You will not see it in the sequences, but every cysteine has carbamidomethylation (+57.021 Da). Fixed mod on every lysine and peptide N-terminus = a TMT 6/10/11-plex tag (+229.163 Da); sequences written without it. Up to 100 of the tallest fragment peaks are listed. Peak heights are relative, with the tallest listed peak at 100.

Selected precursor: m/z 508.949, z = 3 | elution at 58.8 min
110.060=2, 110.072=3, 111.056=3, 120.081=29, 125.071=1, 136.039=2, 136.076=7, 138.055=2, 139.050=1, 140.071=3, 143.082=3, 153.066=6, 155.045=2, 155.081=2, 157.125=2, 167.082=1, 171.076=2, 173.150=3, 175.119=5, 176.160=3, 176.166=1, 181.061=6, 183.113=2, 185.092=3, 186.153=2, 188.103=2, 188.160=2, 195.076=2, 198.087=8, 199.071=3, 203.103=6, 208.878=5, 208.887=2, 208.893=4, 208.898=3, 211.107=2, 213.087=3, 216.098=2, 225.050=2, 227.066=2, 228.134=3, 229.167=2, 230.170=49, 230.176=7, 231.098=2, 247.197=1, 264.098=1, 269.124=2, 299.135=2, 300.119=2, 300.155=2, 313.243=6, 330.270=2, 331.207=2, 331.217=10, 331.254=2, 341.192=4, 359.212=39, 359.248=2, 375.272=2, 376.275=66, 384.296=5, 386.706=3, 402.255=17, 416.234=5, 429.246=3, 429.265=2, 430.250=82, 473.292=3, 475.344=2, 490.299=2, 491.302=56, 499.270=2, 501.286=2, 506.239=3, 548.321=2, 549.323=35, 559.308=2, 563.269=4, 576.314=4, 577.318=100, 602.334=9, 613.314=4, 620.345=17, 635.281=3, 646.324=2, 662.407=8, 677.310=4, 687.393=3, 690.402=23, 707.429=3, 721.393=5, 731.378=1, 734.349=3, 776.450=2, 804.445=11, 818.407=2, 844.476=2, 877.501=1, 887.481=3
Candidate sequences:
  EAFLNTEDK	99%
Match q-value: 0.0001
Species: Homo sapiens
Order taken from the database: none
What each peak is: 577.318: b3 | 430.250: b2 | 376.275: y1 | 491.302: y2 | 230.170: whole tag | 359.212: b1 | 549.323: a3 | 120.081: immonium F | 690.402: b4 | 402.255: a2 | 620.345: y3 | 804.445: b5 | 331.217: a1 | 602.334: y3-H2O | 662.407: a4 | 198.087: NT-H2O internal | 203.103: TE-CO internal | 721.393: y4 | 473.292: y2-H2O | 213.087: TE-H2O internal | 887.481: b6-H2O | 228.134: LN internal | 776.450: a5 | 216.098: NT internal | 231.098: TE internal | 559.308: b3-H2O | 188.103: NT-CO internal | 359.248: y1-NH3 | 818.407: y5-NH3

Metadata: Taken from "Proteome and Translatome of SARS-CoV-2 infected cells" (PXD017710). The biological material was derived from Homo sapiens. Sample conditions: run type: fraction series; material: cells; fraction: 3. The digest was prepared with trypsin. Setup: Q Exactive HF, HCD.